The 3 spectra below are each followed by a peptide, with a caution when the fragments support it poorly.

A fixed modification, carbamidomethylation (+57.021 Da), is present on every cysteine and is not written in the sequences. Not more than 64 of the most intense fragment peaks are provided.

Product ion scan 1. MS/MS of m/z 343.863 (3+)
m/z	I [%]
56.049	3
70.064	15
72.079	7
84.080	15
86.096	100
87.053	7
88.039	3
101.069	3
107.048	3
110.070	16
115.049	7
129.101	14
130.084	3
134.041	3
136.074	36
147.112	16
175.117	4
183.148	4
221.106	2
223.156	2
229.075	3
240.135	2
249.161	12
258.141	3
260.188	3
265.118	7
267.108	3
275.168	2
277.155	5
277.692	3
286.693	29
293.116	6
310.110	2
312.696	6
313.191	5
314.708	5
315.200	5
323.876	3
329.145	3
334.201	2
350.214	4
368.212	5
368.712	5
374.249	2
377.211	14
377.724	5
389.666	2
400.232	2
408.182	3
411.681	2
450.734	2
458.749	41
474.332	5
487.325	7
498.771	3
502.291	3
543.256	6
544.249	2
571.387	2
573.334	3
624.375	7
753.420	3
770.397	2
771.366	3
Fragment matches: imm V = 72.079 | imm K-NH3 = 84.080 | imm L/I = 86.096 | imm Q = 101.069 | imm H = 110.070 | y1-H2O = 129.101 | y1-NH3 = 130.084 | imm Y = 136.074 | y1 = 147.112 | a2 = 249.161 | y2-NH3 = 258.141 | int EH = 267.108 | y2 = 275.168 | b2 = 277.155 | y5++ = 312.696 | y6-H2O++ = 368.212 | y6++ = 377.211 | y7++ = 458.749 | y4 = 487.325 | b4 = 543.256 | y5 = 624.375 | y6 = 753.420
Proposed sequence: LYEHLVQK (prob. 0.99)
PTMs: none; Organism: Haloferax mediterranei; Order not shown by the fragments: L5-V6

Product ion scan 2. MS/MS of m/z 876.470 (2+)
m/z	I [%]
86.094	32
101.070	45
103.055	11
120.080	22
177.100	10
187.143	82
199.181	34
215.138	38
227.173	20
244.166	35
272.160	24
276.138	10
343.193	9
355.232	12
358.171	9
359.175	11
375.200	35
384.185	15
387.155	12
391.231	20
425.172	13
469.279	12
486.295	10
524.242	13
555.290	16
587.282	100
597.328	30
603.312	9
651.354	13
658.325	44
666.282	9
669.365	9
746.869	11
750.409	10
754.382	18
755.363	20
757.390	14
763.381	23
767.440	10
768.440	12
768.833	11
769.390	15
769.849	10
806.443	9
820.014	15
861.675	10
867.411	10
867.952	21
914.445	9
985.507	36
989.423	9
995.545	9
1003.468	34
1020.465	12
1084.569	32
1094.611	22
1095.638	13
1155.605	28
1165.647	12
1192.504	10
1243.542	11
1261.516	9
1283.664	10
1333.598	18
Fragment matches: imm L/I = 86.094 | imm Q = 101.070 | a2 = 199.181 | b2 = 227.173 | y2 = 244.166 | b3 = 355.232 | y3 = 375.200 | b4 = 469.279 | y5 = 587.282 | b5 = 597.328 | b6-NH3 = 651.354 | y6 = 658.325 | b7-NH3 = 750.409 | y14-H2O++ = 754.382 | y7 = 757.390 | y14++ = 763.381 | b7 = 767.440 | prec-NH3++ = 867.952 | y9 = 985.507 | b9 = 995.545 | y10 = 1084.569 | b10 = 1094.611 | y11 = 1155.605 | b11 = 1165.647 | y12 = 1283.664
Proposed sequence: LIQNQAVDIVAPDMPK (prob. 0.99)
PTMs: none; Organism: Haloferax mediterranei; Order not shown by the fragments: D8-I9, P12-D13, P15-K16

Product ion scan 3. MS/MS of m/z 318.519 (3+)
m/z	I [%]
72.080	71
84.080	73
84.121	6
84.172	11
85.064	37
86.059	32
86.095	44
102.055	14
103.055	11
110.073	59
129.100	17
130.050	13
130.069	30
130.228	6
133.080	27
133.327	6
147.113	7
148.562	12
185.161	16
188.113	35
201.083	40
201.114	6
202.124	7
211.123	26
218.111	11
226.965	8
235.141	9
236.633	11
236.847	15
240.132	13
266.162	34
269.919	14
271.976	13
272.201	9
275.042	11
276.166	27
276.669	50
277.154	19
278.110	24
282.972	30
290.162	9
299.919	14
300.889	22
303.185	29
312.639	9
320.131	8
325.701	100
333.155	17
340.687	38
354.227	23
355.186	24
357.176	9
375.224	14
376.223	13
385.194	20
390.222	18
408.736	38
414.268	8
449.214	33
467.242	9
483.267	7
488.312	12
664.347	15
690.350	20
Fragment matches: imm V = 72.080 | imm K-NH3 = 84.080 | imm L/I = 86.095 | imm E = 102.055 | imm H = 110.073 | y2-NH3++ = 130.069 | y1 = 147.113 | y3++ = 188.113 | b2 = 266.162 | b5++ = 290.162 | y3 = 375.224 | b4-NH3 = 449.214 | y4 = 488.312
Proposed sequence: HKAEIVEK (prob. 0.80)

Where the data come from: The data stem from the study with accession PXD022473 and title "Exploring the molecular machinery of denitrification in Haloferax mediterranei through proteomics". The analysed material came from Haloferax mediterranei ATCC 33500. The peptides result from digestion with trypsin. Fragmentation | CID.